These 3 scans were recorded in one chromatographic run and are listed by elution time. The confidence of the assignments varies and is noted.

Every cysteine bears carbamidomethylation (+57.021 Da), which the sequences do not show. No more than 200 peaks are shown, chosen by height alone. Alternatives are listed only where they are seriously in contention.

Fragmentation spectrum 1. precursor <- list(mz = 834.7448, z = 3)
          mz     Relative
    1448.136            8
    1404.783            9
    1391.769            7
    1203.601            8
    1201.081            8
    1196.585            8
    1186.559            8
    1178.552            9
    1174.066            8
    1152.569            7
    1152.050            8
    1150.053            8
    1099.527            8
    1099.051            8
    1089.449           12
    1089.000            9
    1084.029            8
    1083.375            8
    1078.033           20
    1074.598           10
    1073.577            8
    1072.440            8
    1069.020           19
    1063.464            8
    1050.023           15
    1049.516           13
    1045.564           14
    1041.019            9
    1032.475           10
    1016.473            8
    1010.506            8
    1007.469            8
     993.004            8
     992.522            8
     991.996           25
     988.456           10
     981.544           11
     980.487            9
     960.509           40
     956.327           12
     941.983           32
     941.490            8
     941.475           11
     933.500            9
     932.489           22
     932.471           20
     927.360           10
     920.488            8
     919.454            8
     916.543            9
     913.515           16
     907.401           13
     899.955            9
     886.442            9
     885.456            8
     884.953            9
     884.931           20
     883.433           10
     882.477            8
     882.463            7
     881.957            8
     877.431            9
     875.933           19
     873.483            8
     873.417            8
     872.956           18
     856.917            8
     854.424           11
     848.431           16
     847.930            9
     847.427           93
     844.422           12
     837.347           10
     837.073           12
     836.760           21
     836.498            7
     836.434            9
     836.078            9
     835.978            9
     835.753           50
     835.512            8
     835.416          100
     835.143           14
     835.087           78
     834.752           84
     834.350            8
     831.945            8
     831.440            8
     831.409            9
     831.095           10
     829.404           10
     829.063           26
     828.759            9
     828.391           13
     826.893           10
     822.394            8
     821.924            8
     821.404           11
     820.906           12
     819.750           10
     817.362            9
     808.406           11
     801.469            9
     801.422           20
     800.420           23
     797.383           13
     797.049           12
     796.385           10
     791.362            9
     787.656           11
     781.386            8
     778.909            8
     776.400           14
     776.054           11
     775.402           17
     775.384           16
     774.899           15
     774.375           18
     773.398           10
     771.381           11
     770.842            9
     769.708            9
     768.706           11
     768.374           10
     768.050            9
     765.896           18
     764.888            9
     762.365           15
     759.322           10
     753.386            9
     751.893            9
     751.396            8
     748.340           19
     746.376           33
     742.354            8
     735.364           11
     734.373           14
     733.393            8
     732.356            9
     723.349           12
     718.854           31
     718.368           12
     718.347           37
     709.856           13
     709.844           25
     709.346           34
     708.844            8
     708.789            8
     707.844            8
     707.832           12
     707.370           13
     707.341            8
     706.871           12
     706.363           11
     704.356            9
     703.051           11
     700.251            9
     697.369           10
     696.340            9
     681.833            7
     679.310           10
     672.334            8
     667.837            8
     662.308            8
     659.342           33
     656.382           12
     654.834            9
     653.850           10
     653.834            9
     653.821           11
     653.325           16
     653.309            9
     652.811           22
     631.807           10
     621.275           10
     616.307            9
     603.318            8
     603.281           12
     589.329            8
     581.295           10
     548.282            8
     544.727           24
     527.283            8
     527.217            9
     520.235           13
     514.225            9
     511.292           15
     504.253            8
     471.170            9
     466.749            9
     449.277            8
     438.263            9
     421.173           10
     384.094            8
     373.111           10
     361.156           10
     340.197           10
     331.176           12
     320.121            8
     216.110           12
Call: LSFGDTLQVQNIHGAFN[Deamidated]ALGGADR (85%)
Mass error: -6.9 ppm | Taxon: Homo sapiens | Observed mass: 2501.213 Da
Peaks accounted for: [(320.121, "internal-FGD"), (421.173, "internal-FGDT"), (520.235, "b5"), (603.281, "b6-H2O"), (621.275, "b6"), (659.342, "y7"), (707.341, "y14++"), (707.844, "y14++ isotope"), (718.368, "b13-H2O++"), (734.373, "b7"), (762.365, "y15-H2O++"), (771.381, "y15++"), (774.375, "y8"), (775.384, "y8 isotope"), (797.049, "y23+++"), (797.383, "y23+++ isotope"), (820.906, "y16++"), (821.404, "y16++ isotope"), (828.759, "parent-H2O+++"), (829.063, "parent-NH3+++"), (829.404, "parent-NH3+++ isotope"), (834.752, "parent+++"), (835.087, "parent+++ isotope"), (835.416, "parent+++ 2nd isotope"), (835.753, "parent+++ 3rd isotope"), (844.422, "b8-H2O"), (875.933, "y17-H2O++"), (884.931, "y17++"), (932.471, "y18-H2O++"), (941.475, "y18++"), (991.996, "y19++"), (1032.475, "y11-NH3"), (1041.019, "y20-NH3++"), (1049.516, "y11"), (1069.020, "y21-H2O++"), (1078.033, "y21++"), (1186.559, "y12"), (1203.601, "b11")]

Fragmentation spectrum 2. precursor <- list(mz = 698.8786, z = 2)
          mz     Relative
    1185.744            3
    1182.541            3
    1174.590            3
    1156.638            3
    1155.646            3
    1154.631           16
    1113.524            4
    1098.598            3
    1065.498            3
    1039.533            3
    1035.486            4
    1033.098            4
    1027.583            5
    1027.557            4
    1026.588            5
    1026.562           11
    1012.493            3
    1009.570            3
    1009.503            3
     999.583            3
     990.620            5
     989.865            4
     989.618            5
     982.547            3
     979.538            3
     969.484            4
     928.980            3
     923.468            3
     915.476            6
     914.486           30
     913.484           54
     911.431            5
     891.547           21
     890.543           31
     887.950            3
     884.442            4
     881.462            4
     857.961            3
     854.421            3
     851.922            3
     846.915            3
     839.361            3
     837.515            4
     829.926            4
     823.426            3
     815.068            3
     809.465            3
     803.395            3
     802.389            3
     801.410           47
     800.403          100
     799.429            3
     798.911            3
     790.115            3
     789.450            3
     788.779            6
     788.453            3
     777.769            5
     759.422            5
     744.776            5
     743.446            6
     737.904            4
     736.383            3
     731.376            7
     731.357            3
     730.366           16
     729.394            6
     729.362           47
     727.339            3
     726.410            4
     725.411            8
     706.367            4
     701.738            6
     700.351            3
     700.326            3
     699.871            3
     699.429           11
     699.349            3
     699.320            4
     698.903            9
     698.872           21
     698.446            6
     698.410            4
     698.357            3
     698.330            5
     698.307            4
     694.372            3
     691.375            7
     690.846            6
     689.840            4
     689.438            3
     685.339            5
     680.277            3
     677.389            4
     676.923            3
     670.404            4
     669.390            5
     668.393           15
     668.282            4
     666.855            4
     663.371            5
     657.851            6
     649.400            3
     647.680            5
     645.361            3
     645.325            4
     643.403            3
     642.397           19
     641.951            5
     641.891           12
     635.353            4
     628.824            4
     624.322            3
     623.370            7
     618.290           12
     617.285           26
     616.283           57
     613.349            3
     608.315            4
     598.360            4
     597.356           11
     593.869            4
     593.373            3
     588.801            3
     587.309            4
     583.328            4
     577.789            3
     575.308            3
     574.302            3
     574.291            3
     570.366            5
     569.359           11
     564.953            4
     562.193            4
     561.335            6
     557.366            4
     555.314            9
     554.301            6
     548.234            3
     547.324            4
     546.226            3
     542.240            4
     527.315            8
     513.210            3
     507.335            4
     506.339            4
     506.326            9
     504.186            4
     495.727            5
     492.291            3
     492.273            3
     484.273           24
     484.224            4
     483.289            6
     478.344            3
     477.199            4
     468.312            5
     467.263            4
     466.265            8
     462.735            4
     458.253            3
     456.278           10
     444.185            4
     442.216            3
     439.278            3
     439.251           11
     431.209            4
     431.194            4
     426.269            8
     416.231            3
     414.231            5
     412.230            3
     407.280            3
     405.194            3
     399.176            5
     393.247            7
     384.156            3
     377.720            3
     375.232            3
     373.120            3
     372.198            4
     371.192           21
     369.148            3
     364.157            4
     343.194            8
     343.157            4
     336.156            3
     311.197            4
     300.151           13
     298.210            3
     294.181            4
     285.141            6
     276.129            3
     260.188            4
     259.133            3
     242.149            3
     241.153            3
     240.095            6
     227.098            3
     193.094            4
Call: LEGALLALGQFQH (99%)
Mass error: -6.0 ppm | Observed mass: 1395.743 Da
Peaks accounted for: [(242.149, "internal-GAL"), (298.210, "internal-ALL"), (300.151, "b3"), (343.194, "a4"), (371.192, "b4"), (372.198, "b4 isotope"), (431.209, "y3"), (456.278, "a5"), (466.265, "b5-H2O"), (484.273, "b5"), (542.240, "y4-NH3"), (569.359, "a6"), (570.366, "a6 isotope"), (597.356, "b6"), (598.360, "b6 isotope"), (616.283, "y5"), (617.285, "y5 isotope"), (618.290, "y5 2nd isotope"), (668.393, "b7"), (729.362, "y6"), (730.366, "y6 isotope"), (731.376, "y6 2nd isotope"), (800.403, "y7"), (801.410, "y7 isotope"), (913.484, "y8"), (914.486, "y8 isotope"), (1026.562, "y9"), (1027.557, "y9 isotope"), (1154.631, "y11")]

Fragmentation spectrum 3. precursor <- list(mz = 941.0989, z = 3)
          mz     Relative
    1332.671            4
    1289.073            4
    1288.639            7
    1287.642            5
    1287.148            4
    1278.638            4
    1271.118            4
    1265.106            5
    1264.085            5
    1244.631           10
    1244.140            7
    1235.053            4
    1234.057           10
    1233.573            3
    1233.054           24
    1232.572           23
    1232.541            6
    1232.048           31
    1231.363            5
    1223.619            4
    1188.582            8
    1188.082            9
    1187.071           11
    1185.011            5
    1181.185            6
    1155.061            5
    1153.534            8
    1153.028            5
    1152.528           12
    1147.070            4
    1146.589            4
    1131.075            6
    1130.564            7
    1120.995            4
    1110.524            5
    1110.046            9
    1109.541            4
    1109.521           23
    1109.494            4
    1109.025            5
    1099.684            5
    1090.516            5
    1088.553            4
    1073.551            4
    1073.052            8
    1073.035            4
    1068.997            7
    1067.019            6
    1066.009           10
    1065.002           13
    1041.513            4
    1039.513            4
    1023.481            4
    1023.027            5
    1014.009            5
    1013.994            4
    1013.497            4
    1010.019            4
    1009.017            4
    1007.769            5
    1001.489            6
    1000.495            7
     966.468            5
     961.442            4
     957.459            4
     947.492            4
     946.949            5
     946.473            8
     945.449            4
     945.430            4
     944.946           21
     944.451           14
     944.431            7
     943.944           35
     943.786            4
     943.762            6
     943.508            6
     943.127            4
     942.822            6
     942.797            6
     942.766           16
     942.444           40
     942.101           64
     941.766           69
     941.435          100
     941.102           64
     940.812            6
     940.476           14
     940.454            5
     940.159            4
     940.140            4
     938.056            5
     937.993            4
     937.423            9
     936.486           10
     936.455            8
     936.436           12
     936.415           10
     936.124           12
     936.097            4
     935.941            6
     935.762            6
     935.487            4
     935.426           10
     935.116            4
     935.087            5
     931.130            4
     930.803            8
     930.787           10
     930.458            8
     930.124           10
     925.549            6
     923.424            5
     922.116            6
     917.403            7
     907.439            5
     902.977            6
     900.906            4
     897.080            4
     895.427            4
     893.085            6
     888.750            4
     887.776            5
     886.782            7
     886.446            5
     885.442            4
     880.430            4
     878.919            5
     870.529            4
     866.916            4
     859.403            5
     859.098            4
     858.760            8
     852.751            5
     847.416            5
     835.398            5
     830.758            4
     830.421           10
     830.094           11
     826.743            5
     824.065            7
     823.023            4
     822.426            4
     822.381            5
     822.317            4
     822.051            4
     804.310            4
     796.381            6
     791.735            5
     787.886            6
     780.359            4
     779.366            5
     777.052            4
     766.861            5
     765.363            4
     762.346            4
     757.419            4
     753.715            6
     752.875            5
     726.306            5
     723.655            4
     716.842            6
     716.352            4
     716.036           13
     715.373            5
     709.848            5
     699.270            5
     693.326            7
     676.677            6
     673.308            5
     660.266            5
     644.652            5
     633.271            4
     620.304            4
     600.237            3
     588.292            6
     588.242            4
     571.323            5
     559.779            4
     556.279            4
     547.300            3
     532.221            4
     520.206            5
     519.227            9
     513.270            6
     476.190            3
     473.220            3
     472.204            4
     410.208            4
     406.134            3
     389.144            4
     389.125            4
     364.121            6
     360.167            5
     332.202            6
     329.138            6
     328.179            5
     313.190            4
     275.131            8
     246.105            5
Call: SGTICSSELPGAFEAAGFHLNEHLYN (55%)
Observed mass: 2820.275 Da
Peaks accounted for: [(246.105, "b3"), (519.227, "b5"), (588.242, "b6-H2O"), (693.326, "y12++"), (804.310, "b8-H2O"), (822.317, "b8"), (859.403, "y23+++"), (866.916, "y15++"), (893.085, "y24+++"), (895.427, "y16++"), (917.403, "b9-H2O"), (935.087, "parent-H2O+++"), (935.426, "b9"), (941.102, "parent+++"), (941.435, "parent+++ isotope"), (941.766, "parent+++ 2nd isotope"), (942.101, "parent+++ 3rd isotope"), (943.944, "y17++"), (944.451, "y17++ isotope"), (944.946, "y17++ 2nd isotope"), (945.449, "y17++ 3rd isotope"), (1000.495, "y18++"), (1039.513, "y8"), (1065.002, "y19++"), (1232.048, "y22++"), (1232.541, "y22++ isotope")]

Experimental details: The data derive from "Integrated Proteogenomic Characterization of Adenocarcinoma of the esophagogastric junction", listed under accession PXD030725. Taxonomy: Homo sapiens. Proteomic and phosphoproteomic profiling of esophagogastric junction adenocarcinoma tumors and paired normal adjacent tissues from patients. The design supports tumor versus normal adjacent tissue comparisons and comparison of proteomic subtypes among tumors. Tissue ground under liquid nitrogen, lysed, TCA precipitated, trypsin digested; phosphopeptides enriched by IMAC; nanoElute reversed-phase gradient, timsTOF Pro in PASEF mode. The sample: material: esophagogastric junction tissue. Proteolytic enzyme: trypsin.